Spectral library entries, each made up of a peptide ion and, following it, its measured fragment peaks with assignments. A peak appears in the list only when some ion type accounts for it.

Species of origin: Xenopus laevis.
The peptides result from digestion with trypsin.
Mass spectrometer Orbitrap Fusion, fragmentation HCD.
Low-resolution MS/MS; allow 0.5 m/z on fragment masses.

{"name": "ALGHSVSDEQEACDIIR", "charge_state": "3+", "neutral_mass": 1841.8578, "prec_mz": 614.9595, "moz": [157.1,175.1,185.1,288.2,375.2,401.2,498.3,516.2,565.4,619.3,690.3,767.3,768.3,819.4,820.4,896.4,930.4,947.4,1024.5,1059.5], "y": [0.56,0.65,0.35,0.29,0.49,0.52,0.29,0.34,0.37,0.74,1.00,0.47,0.26,0.88,0.42,0.25,0.19,0.14,0.07,0.07], "ion": ["a2 or y1-H2O","y1","b2","y2","b8-H2O 2+","y3","y4-H2O","y4","b6","y5","y6","b8","b8 M+1","y7","y7 M+1","b9","y8-NH3","y8","b10","y9-NH3"]}
How sure: firm

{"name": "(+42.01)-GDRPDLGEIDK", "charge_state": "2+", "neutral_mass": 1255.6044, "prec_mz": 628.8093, "moz": [129.1,147.0,215.1,262.0,371.1,375.2,583.2,584.2,619.6,674.3,696.2,753.3,754.3,882.4,883.4,967.4,995.4,996.5,1042.3,1110.4,1111.4], "y": [0.91,0.68,0.13,0.54,0.21,0.15,0.46,0.19,0.17,0.18,0.17,0.30,0.10,1.00,0.54,0.20,0.43,0.12,0.04,0.43,0.38], "ion": ["y1-H2O","y1","b2","y2","b3","y3","b5","b5 M+1","prec-H2O 2+","y6","b6","b7","b7 M+1","b8","b8 M+1","a9","b9","b9 M+1","y9","b10","b10 M+1"]}
How sure: firm

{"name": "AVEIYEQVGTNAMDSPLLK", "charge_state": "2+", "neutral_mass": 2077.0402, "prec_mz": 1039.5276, "moz": [129.0,136.0,143.1,147.1,171.1,243.1,260.2,300.2,385.2,413.2,414.2,470.2,471.2,557.3,576.2,672.5,803.3,833.4,874.5,932.5,933.5,988.4,1089.5,1128.6,1146.5,1147.5,1245.6,1246.6,1373.6,1502.8,1503.7,1504.6,1665.8], "y": [0.14,0.13,0.17,0.24,0.42,0.10,0.12,0.85,0.18,0.41,0.14,0.49,0.11,0.48,0.14,0.14,0.14,0.24,0.14,0.23,0.13,0.28,0.24,0.10,1.00,0.58,0.33,0.30,0.17,0.22,0.16,0.17,0.14], "ion": ["y1-H2O","imm(Y)","a2","y1","b2","y2-NH3","y2","b3","a4","b4","b4 M+1","y4","y4 M+1","y5","b5","y6","y7","b7","y8","b8","b8 M+1","y9","y10","y11-H2O","y11","y11 M+1","y12","y12 M+1","y13","y14","y14 M+1","b14-NH3","y15"]}
How sure: firm

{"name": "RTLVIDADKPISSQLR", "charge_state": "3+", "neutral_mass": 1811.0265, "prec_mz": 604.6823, "moz": [129.1,354.1,400.8,470.3,555.5,583.3,590.4,591.3,598.7,698.4,699.3,703.4,704.4,751.5,769.4,800.4,801.4,884.4,885.5,1012.5,1013.5,1043.7,1229.7], "y": [0.67,0.04,0.16,0.13,0.14,0.12,0.39,0.13,0.16,0.38,0.10,0.19,0.06,0.13,0.12,1.00,0.34,0.43,0.19,0.17,0.09,0.02,0.02], "ion": ["a1","b3-NH3","y7 2+","b4","b10 2+","b5","y5","y5 M+1","prec-H2O 3+","b6","b6 M+1","y6","y6 M+1","b7-H2O","b7","y7","y7 M+1","b8","b8 M+1","b9","b9 M+1","y9","y11"]}
How sure: firm